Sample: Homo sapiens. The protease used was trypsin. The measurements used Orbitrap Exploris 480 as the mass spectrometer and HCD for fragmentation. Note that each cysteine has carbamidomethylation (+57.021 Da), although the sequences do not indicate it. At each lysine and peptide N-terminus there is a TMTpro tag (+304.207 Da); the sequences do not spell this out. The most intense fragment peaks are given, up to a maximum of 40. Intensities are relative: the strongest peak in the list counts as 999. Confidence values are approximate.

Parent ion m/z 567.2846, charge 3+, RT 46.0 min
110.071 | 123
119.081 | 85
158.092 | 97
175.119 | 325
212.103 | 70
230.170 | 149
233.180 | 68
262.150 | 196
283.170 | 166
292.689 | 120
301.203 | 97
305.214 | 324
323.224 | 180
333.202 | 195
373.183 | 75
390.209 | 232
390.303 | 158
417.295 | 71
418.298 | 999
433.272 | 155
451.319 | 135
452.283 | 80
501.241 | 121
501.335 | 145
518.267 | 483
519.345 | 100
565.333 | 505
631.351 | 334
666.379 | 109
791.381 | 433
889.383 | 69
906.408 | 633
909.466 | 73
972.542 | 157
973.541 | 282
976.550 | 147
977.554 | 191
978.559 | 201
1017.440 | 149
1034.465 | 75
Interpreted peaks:
ion	m/z
y1 +R	175.119
y2 +S	262.150
y3 +Q	390.209
y4 +Q	518.267
y5 +L	631.351
y6 +C	791.381
y7 +D	906.408
y8 +Q	1034.465
b1 +L	418.298
b2 +M[Oxidation]	565.333
b3 +T	666.379
b5 +QD	909.466
y1-NH3	158.092
y3-NH3	373.183
y4-NH3	501.241
y7-NH3	889.383
y8-NH3	1017.440
b2-CH4SO	501.335
a1	390.303
cleaved tag	305.214
Best match: LM[Oxidation]TQDCLQQSR
Reliability: 0.99
Elemental formula: C62[13C]7H119N19[15N]2O24S2
Calculated monoisotopic mass: 1698.8354 Da
Precursor error: -2.0 ppm
Explained intensity: 67%
Bonds covered: 10 of 10
Protein match: Coagulation factor VII (F7, P08709)
Position in protein: 365-375
Measured neutral mass: 1698.832 Da
Residues whose order the peaks leave open: none